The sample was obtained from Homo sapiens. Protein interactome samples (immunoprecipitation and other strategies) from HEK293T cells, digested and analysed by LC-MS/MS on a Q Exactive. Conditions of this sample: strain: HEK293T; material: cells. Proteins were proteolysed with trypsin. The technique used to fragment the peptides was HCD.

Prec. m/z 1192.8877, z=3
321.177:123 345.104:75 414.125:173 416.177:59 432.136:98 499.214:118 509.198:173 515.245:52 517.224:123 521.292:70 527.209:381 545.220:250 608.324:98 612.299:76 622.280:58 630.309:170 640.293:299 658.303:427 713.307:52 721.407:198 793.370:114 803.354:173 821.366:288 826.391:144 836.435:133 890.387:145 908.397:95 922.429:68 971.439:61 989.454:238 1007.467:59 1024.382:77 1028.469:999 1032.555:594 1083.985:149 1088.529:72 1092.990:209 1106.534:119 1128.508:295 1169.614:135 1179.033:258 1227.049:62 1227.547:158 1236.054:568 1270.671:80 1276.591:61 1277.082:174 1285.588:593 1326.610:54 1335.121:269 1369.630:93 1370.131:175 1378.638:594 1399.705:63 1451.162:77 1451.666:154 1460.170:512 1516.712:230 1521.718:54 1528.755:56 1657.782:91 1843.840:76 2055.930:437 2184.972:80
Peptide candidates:
- N[+0.9840]GDGSLLYSVVNTAEPDADEEETHPVDLSSLSSK [firm]
Modifications: deamidation on N1 | Chemical formula: C150H234N38O63 | Theoretical neutral mass: 3575.6275 Da | Mass error: +3.9 ppm | Explained intensity: 93% | Backbone bonds with an ion: 24 of 33 | Taxon: Homo sapiens | Precursor neutral mass: 3575.641 Da
Labelled peaks:
- y3, 321.18
- b4, 345.10
- b5-H2O, 414.13
- internal-NTAE, 416.18
- b5, 432.14
- a6, 517.22
- y5, 521.29
- b6-H2O, 527.21
- b6, 545.22
- y6, 608.32
- a7, 630.31
- b7-H2O, 640.29
- b7, 658.30
- y7, 721.41
- a8, 793.37
- b8-H2O, 803.35
- b8, 821.37
- y8, 836.44
- b9-H2O, 890.39
- b9, 908.40
- y17^2, 922.43
- y18-NH3^2, 971.44
- b10-H2O, 989.45
- b10, 1007.47
- y19^2, 1028.47
- y10, 1032.56
- y20-H2O^2, 1083.99
- b11-H2O, 1088.53
- y20^2, 1092.99
- b11, 1106.53
- y21^2, 1128.51
- y11, 1169.61
- y22^2, 1179.03
- y23-H2O^2, 1227.05
- y23-NH3^2, 1227.55
- y23^2, 1236.05
- y12, 1270.67
- y24-H2O^2, 1276.59
- y24-NH3^2, 1277.08
- y24^2, 1285.59
- y25-NH3^2, 1326.61
- y25^2, 1335.12
- y26-H2O^2, 1369.63
- y26-NH3^2, 1370.13
- y26^2, 1378.64
- y13, 1399.71
- y27-H2O^2, 1451.16
- y27-NH3^2, 1451.67
- y27^2, 1460.17
- y28^2, 1516.71
- y14, 1528.76
- y15, 1657.78
- y17, 1843.84
- y19, 2055.93
- y20, 2184.97